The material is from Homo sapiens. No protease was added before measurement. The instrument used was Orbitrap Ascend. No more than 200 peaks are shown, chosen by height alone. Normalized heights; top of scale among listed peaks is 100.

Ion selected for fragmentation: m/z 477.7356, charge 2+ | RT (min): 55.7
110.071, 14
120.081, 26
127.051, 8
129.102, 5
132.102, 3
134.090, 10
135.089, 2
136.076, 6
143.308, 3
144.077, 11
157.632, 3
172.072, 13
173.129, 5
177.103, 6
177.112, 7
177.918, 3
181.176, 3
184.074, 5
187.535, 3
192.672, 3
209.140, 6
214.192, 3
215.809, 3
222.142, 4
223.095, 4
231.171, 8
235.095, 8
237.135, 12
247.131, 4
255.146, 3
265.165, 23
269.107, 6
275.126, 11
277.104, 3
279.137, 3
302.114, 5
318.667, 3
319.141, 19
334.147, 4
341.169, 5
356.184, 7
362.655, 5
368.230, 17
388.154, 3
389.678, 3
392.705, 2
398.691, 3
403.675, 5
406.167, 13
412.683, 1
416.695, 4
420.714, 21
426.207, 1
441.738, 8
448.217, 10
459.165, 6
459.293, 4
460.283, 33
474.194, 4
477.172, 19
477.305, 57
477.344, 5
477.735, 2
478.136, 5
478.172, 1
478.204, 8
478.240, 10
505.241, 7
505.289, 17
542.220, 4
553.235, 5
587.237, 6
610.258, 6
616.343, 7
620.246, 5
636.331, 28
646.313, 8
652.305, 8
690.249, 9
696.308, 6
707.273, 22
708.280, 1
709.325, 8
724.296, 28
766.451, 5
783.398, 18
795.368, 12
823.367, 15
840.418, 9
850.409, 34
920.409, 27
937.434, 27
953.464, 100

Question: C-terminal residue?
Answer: The residue is leucine or isoleucine (L/I).

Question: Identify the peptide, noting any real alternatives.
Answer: NGFMHHVL
Match confidence: very high

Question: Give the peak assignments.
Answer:
ion	m/z
y1 +L	132.102
y2 +V	231.171
y3 +H	368.230
y4 +H	505.289
y5 +M	636.331
y5++	318.667
y6 +F	783.398
y7 +G	840.418
y7++	420.714
b2 +NG	172.072
b3 +F	319.141
b5 +MH	587.237
b6 +H	724.296
b6++	362.655
b7 +V	823.367
b3-NH3	302.114
b6-NH3	707.273
b7-NH3++	403.675
a2	144.077
a6	696.308
a7	795.368
precursor++	477.735
int. MHH	406.167
int. FMHH	553.235
imm. H	110.071
imm. F	120.081
b6-NH3 M+1	708.280

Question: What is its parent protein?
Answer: Phosphatidylinositol 3,4,5-trisphosphate-dependent Rac exchanger 1 protein (PREX1, Q8TCU6), residues 574 to 581; it is shared, with other genes numbering 1.

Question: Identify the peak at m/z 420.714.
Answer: The signal at m/z 420.714 is annotated y7++: the last 7 residues (GFMHHVL), charge 2+.

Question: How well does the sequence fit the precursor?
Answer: Computed m/z 477.7344, giving +2.6 ppm error.